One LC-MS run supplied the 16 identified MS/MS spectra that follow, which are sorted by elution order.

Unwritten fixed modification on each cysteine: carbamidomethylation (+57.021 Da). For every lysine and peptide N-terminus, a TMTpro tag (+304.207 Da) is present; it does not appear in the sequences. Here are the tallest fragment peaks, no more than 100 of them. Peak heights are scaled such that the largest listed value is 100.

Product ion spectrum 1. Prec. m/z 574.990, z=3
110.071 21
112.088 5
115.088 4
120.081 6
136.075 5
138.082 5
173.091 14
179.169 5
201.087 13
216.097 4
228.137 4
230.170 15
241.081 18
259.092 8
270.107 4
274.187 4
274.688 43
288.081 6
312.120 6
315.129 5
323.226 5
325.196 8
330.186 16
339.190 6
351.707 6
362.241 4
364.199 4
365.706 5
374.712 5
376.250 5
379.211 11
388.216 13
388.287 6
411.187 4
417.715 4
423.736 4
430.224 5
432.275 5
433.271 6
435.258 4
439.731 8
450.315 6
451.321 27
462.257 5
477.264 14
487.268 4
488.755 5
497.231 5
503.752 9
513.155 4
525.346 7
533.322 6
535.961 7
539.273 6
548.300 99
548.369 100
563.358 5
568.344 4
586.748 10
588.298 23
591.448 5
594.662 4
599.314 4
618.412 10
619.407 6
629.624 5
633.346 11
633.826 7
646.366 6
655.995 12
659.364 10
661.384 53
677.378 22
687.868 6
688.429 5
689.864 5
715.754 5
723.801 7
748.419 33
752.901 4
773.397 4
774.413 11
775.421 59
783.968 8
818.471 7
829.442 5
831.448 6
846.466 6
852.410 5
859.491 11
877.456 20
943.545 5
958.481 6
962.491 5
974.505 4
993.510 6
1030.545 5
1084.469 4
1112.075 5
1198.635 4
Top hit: GADINAEEAPK
Certainty: confident
Assigned peaks:
y2^2	274.69
int NAE	315.13
b1	362.24
b2	433.27
y1	451.32
b3	548.30
y2	548.37
y3	619.41
b4	661.38
b5	775.42
a6	818.47
b6-NH3	829.44
b6	846.47
y5-H2O	859.49
b7-NH3	958.48

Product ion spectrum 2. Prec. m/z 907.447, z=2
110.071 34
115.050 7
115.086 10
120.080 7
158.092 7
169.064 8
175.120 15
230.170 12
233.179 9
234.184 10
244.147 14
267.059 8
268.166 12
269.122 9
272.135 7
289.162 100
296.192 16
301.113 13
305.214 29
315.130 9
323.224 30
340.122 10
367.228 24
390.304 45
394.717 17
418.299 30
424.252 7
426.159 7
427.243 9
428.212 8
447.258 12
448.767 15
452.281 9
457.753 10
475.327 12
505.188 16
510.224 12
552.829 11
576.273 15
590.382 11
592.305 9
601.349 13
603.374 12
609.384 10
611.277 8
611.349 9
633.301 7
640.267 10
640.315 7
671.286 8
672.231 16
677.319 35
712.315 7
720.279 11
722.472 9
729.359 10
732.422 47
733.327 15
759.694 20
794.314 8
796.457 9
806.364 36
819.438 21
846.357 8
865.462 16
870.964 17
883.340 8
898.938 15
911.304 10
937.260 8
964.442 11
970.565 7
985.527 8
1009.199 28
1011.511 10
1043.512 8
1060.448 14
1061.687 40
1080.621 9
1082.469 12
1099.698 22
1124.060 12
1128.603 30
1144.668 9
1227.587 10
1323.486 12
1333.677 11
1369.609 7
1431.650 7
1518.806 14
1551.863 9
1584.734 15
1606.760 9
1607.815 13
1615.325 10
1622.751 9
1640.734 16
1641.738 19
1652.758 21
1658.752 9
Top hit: LGQEFEETTADNR
Certainty: confident
Assigned peaks:
imm(F)	120.08
y1-NH3	158.09
y1	175.12
y2-NH3	272.14
y2	289.16
int ADN	301.11
cleaved tag	305.21
int GQE	315.13
a1	390.30
b1	418.30
b2	475.33
y5	576.27
b3	603.37
y6	677.32
b4	732.42
y7	806.36
precursor-NH3^2	898.94
y9	1082.47
b12-NH3	1622.75

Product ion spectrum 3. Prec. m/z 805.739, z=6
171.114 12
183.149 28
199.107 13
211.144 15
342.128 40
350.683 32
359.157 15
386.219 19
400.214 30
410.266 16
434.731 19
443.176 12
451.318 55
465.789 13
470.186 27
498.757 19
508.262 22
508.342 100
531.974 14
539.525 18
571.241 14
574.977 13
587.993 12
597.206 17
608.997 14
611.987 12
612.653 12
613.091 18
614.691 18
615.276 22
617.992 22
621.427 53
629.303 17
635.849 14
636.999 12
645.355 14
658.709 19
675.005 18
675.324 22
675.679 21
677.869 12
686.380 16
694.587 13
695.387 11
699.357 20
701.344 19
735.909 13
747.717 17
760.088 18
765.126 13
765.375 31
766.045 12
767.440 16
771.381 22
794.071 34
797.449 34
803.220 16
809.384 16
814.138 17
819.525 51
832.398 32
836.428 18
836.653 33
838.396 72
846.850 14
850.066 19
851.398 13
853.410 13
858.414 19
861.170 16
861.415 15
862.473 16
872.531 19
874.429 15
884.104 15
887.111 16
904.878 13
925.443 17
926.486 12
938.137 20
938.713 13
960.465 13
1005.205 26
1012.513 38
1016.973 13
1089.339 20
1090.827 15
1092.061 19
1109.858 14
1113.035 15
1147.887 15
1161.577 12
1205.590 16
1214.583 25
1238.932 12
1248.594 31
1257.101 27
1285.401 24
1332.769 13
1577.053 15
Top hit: HEEVSQFKEEGDASEDSPLSSASSQAVTPDEQPTLGK
Certainty: fairly confident
Assigned peaks:
int PDE	342.13
b3^2	350.68
b4^2	400.21
y5^2	410.27
b5-H2O^2	434.73
int TPDE	443.18
y1	451.32
y6-NH3^2	465.79
int PDEQ	470.19
b6-H2O^2	498.76
y2	508.34
b8^3	531.97
b9^3	574.98
b10^3	617.99
y3	621.43
y9-H2O^2	635.85
b11^3	637.00
y10-H2O^2	686.38
y10^2	695.39
y11-H2O^2	735.91
b8^2	797.45
b16^3	809.38
y5	819.53
b17^3	838.40
b10^2	926.49
b12^2	1012.51
b7	1161.58
b17-NH3^2	1248.59
b17^2	1257.10

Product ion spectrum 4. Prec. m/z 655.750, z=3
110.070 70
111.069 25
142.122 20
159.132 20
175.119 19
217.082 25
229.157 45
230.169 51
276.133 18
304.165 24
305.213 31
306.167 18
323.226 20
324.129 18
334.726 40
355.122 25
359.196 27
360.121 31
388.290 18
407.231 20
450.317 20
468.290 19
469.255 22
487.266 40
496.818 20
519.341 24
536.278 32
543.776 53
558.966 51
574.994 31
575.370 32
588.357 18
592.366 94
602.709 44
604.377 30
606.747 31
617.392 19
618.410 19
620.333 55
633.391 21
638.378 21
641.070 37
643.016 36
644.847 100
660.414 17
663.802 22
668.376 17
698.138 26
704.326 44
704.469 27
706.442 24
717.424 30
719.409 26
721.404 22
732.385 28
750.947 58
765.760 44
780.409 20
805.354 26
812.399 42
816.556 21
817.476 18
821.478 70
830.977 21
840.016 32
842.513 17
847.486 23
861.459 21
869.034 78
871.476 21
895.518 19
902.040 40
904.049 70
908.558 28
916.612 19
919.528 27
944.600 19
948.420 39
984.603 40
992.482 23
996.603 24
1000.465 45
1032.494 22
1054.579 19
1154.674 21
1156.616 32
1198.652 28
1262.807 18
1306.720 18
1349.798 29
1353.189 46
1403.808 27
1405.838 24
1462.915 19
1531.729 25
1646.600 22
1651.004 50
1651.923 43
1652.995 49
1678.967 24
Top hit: VVISLQLTAEKR
Certainty: fairly confident
Assigned peaks:
y1	175.12
cleaved tag	305.21
b5	816.56
y5	908.56
a6	916.61
b6	944.60
y9	1349.80
y10	1462.92

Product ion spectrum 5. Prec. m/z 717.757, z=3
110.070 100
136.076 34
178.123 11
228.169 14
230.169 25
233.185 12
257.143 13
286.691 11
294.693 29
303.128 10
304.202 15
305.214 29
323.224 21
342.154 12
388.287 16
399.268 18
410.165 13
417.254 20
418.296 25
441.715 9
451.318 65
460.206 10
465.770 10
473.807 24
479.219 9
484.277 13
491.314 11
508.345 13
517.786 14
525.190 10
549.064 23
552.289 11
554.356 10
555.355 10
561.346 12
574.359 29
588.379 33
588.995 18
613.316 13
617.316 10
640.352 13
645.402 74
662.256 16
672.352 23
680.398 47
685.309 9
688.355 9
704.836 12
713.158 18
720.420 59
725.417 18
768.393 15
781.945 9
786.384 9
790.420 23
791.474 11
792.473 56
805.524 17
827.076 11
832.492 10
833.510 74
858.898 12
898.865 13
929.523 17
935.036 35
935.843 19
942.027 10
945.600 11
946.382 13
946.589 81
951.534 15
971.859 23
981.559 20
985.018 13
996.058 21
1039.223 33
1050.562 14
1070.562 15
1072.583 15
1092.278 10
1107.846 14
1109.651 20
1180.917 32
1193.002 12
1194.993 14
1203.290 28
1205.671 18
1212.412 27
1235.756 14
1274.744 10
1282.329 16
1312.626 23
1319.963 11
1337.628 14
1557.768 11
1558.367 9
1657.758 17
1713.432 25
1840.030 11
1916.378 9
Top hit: LSSAGLIYLHFGHK
Certainty: confident
Assigned peaks:
imm(H)	110.07
imm(Y)	136.08
y2^2	294.69
int SSAG	303.13
cleaved tag	305.21
int HFG	342.15
b1	418.30
y1	451.32
b3-H2O	574.36
y2	588.38
y3	645.40
b10^2	680.40
b5	720.42
y4	792.47
b6	833.51
y5	929.52
b7	946.59
b8	1109.65
y7	1205.67

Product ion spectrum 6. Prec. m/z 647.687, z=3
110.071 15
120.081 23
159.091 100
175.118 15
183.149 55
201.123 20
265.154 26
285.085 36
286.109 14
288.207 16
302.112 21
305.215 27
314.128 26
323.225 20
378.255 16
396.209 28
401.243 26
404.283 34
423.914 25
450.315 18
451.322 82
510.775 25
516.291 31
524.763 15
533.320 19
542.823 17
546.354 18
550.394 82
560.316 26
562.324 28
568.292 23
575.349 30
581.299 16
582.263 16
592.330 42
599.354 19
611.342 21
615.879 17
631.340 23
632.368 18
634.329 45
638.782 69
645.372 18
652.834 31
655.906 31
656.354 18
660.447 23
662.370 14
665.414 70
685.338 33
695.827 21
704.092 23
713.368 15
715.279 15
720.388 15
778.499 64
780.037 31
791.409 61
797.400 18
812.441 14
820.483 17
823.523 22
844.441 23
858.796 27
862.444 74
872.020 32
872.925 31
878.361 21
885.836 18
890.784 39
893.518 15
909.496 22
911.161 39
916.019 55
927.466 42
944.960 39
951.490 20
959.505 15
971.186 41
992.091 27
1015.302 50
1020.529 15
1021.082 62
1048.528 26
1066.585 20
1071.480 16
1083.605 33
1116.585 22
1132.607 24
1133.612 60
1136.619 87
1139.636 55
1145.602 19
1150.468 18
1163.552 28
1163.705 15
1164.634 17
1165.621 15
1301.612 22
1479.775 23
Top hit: VEEEAWDLDVK
Certainty: confident
Assigned peaks:
imm(W)	159.09
cleaved tag	305.22
b1	404.28
y1	451.32
b2	533.32
y2	550.39
y8-H2O^2	631.34
b3	662.37
y3	665.41
y4	778.50
b4	791.41
b5-H2O	844.44
b5	862.44
y5	893.52
a6	1020.53
b6	1048.53
y7-NH3	1133.61
b7	1163.55

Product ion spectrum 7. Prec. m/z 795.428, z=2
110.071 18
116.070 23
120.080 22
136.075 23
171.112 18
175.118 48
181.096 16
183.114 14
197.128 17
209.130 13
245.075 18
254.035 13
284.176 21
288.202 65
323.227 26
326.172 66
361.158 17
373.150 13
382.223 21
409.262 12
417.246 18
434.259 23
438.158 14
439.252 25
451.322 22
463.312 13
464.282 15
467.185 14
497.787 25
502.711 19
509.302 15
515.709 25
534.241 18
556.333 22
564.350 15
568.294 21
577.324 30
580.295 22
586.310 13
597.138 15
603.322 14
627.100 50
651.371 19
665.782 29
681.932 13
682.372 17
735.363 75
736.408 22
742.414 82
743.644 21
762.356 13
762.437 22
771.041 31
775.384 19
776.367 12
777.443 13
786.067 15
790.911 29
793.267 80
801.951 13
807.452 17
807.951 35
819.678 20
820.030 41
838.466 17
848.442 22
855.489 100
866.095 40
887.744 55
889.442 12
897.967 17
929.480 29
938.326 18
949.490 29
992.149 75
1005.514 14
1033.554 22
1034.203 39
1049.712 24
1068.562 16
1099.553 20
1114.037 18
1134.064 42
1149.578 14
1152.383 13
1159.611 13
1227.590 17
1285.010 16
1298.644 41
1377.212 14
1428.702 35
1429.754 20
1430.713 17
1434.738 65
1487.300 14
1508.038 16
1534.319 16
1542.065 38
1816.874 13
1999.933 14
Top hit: WEDIPVEELR
Certainty: confident
Assigned peaks:
y1	175.12
y2	288.20
y3	417.25
b3	735.36
y6	742.41
y7-NH3	838.47
b4	848.44
y7	855.49
y9	1099.55

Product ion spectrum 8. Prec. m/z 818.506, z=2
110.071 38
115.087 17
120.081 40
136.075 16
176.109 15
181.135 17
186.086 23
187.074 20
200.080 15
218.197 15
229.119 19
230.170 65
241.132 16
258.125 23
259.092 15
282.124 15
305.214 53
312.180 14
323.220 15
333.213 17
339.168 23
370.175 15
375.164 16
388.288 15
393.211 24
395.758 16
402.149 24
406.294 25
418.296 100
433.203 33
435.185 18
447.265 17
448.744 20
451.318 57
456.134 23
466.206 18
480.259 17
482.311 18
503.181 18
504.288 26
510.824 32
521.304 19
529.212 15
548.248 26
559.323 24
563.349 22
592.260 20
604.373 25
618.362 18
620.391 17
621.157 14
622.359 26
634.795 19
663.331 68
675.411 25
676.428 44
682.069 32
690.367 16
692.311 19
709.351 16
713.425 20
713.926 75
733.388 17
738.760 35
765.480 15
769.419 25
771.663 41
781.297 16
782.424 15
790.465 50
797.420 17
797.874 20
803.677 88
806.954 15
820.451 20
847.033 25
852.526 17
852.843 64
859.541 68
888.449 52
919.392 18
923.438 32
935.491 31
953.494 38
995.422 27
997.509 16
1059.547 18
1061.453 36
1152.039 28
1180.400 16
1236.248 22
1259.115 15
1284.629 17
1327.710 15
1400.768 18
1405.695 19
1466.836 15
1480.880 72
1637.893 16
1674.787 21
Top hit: LWALATPQK
Certainty: fairly confident
Assigned peaks:
cleaved tag	305.21
b1	418.30
y1	451.32
b2	604.37
b3	675.41
y3	676.43

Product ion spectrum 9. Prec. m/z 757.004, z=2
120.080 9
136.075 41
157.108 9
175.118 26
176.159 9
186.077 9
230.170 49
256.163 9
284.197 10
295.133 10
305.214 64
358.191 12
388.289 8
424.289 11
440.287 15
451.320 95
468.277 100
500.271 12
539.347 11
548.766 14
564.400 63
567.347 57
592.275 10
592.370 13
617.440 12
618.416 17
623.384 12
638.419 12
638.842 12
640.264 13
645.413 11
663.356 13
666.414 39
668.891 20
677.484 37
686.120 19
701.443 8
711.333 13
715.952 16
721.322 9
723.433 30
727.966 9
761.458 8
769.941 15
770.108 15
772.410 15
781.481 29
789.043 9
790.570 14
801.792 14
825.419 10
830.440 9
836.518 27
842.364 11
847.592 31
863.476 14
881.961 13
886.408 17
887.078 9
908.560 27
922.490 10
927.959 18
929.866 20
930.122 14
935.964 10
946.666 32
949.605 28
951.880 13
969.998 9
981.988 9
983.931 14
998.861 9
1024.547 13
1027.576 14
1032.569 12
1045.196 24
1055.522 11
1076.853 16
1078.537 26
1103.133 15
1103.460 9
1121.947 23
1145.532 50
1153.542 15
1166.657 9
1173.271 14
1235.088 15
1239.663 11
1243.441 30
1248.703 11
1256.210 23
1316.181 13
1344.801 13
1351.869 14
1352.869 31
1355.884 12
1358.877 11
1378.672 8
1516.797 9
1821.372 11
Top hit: YVVGLIIK
Certainty: confident
Assigned peaks:
imm(Y)	136.08
int VVG	256.16
int GLI	284.20
cleaved tag	305.21
a1	440.29
y1	451.32
b1	468.28
a2	539.35
y2	564.40
b2	567.35
a3	638.42
b3	666.41
y3	677.48
b4	723.43
y4	790.57
b5	836.52
y5	847.59
y6	946.67
b6	949.61

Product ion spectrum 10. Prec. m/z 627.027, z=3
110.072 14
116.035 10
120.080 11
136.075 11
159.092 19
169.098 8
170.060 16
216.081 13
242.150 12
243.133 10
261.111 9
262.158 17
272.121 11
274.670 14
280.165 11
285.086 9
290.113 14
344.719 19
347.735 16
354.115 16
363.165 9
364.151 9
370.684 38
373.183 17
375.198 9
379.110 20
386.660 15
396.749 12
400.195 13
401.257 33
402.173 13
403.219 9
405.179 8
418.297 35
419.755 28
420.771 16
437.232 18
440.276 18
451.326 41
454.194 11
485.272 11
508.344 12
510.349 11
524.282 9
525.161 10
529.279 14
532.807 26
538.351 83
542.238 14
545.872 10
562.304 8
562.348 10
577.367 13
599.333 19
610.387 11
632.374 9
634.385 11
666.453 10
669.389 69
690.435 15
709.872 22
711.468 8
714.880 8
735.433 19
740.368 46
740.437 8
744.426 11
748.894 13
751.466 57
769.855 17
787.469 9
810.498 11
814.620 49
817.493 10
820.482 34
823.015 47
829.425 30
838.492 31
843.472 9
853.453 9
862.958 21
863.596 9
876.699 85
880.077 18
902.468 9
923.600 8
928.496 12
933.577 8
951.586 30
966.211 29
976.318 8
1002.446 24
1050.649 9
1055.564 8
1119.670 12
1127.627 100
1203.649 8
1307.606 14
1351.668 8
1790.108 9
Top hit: LLYGSLVCMSK
Certainty: confident
Assigned peaks:
imm(Y)	136.08
int CMS	379.11
b1	418.30
y1	451.33
y2	538.35
a3	666.45
y3	669.39
b4	751.47
a5	810.50
b5-H2O	820.48
y4	829.43
b5	838.49
y5	928.50
b6-H2O	933.58
b6	951.59
b7	1050.65

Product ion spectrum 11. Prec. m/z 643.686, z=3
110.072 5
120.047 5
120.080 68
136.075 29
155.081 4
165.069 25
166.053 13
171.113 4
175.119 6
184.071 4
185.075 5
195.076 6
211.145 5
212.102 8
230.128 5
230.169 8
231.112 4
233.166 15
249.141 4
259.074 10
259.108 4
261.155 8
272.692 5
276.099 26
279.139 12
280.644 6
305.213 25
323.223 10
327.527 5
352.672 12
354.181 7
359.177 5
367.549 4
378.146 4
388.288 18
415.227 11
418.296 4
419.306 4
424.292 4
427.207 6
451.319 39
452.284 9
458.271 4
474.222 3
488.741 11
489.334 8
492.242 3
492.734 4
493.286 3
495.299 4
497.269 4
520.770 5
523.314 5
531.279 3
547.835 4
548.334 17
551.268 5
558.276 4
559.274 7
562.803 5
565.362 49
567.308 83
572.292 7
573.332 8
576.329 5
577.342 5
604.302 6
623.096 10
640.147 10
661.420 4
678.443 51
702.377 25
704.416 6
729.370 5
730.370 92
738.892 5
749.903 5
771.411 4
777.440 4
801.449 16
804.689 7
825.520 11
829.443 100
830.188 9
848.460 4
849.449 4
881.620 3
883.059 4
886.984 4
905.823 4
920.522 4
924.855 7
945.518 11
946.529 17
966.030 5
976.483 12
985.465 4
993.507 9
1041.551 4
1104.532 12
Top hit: FDYVM[Oxidation]QFLNK
Certainty: confident
Assigned peaks:
imm(F)	120.08
imm(Y)	136.08
int M[Oxidation]Q	276.10
cleaved tag	305.21
a1	424.29
y1	451.32
b1	452.28
y2-NH3	548.33
y2	565.36
b2	567.31
y3-NH3	661.42
y3	678.44
a3	702.38
b3	730.37
a4	801.45
y4	825.52
b4	829.44
b5	976.48
b6	1104.53

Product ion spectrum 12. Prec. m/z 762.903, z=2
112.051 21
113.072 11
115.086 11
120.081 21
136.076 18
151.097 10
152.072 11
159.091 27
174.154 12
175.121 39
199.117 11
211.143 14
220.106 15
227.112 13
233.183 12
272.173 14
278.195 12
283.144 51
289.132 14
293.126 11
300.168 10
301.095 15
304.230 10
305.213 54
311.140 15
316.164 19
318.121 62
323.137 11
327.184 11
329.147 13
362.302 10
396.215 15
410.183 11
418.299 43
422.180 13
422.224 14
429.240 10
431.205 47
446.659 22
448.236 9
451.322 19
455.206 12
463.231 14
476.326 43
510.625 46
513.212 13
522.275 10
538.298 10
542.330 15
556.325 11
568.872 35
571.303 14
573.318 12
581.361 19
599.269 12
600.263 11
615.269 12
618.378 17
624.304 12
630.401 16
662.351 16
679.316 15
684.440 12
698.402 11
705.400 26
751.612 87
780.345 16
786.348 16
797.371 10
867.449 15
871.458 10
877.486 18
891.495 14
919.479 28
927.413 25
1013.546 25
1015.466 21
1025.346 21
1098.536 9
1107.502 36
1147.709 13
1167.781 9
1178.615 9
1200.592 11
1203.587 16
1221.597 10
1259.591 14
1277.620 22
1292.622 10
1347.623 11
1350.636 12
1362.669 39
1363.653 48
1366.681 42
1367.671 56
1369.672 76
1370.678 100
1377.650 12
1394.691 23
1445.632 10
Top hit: IYFYWLCR
Certainty: fairly confident
Alternatives: IYFYWICR - doubtful
I/L variants: identical fragment masses.
Assigned peaks (best match):
imm(F)	120.08
imm(Y)	136.08
imm(W)	159.09
y1	175.12
cleaved tag	305.21
y2-NH3	318.12
b1	418.30
y3-NH3	431.21
y3	448.24
b2	581.36
y5-NH3	780.35
y5	797.37
b4	891.50
y6-NH3	927.41
y7	1107.50

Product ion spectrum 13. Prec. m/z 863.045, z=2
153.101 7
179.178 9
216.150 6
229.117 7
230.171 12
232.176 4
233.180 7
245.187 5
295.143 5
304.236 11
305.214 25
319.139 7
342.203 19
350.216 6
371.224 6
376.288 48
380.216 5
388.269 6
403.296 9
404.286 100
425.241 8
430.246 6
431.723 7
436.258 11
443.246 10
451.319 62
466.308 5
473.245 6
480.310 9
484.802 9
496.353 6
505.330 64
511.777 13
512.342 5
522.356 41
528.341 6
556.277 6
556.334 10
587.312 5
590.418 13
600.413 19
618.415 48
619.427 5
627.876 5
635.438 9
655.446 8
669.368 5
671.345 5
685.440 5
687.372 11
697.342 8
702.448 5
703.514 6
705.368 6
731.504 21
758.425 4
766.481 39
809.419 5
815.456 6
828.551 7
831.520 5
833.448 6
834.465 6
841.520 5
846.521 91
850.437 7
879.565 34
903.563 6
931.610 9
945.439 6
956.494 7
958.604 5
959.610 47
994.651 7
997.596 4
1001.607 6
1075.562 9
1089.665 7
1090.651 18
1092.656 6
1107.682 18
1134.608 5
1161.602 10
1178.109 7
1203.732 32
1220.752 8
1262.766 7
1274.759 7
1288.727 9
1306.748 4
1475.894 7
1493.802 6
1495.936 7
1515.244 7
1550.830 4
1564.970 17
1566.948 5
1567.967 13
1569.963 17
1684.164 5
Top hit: VTLLDLMIAK
Certainty: confident
Assigned peaks:
int LD	229.12
cleaved tag	305.21
int LLD	342.20
a1	376.29
b1	404.29
int TLLD	443.25
y1	451.32
int LDLM	473.25
b2	505.33
y2	522.36
a3	590.42
b3	618.42
y3	635.44
b4	731.50
y4	766.48
b5	846.52
y5	879.57
a6	931.61
b6	959.61
y7-H2O	1089.67
b7	1090.65
y7	1107.68
b8	1203.73
y8	1220.75
b9	1274.76

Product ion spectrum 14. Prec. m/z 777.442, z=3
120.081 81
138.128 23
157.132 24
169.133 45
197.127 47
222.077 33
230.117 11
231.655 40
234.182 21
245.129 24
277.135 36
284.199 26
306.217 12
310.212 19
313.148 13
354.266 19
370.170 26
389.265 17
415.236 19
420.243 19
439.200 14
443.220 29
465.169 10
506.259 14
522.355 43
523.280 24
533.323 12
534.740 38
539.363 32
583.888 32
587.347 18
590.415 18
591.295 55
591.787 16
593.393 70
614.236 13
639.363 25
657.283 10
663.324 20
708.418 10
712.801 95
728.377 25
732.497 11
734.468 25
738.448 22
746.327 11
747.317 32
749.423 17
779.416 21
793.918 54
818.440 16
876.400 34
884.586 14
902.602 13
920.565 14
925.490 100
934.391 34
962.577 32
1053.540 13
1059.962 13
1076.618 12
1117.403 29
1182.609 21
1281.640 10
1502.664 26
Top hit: YFYFQEVFPVLAAK
Certainty: fairly confident
Assigned peaks:
imm(F)	120.08
y2	522.36
a2	587.35
y3	593.39
y6	902.60
b4	925.49
b5	1053.54
b7	1281.64

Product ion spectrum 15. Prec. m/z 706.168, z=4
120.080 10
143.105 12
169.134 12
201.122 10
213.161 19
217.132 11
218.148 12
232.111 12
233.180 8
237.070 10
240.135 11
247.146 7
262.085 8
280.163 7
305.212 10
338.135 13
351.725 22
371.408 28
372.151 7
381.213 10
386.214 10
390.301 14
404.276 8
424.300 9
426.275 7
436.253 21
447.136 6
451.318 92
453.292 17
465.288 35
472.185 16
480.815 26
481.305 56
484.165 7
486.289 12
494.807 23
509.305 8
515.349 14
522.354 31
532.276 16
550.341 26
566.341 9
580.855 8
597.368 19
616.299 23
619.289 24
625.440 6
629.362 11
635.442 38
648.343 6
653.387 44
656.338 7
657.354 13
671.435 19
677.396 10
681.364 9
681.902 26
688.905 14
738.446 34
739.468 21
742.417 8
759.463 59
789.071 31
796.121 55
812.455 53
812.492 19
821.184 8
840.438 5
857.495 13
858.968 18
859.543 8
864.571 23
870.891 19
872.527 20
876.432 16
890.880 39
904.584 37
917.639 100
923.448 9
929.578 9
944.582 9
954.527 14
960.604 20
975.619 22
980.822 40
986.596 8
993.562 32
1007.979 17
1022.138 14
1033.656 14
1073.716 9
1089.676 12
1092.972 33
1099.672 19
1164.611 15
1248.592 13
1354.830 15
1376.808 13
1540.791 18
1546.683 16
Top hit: LINGGVAGLVGVTCVFPIDLAK
Certainty: fairly confident
Assigned peaks:
imm(F)	120.08
cleaved tag	305.21
a1	390.30
y1	451.32
y2	522.35
y3	635.44
b5	759.46
y12^2	812.46
b7	929.58
y6	960.60
b8	986.60
b9	1099.67
b12	1354.83

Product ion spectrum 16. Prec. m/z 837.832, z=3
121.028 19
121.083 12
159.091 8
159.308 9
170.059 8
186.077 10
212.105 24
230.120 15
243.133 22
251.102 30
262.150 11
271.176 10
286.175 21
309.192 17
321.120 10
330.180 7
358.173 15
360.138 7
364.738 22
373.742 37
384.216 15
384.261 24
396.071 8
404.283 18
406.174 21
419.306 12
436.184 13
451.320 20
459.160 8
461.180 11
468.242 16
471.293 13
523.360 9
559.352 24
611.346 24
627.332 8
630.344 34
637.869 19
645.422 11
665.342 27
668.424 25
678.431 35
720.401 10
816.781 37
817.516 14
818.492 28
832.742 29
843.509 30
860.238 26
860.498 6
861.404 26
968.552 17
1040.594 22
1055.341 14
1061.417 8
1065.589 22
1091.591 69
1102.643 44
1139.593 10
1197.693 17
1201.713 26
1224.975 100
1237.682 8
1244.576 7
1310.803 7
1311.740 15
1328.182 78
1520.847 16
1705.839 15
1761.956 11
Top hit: VQITAIGDVLGPSINGLASLIR
Certainty: fairly confident
Assigned peaks:
y2-NH3	271.18
y3-NH3	384.26
b1	404.28
y4-NH3	471.29
y5	559.35
b3	645.42
b5	817.52
y8	843.51
b8	1102.64
y12	1197.69
b9	1201.71
y13	1310.80

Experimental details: The analysed material came from Homo sapiens. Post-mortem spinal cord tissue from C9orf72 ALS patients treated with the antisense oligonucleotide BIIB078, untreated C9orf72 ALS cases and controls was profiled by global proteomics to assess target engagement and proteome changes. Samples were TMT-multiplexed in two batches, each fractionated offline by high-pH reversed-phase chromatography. Conditions of this sample: run type: fraction series; material: spinal cord tissue; extract: high-pH reversed-phase peptide fraction; fraction: 49. The peptides result from digestion with trypsin. The spectra come from Orbitrap Astral, and fragmentation was by HCD.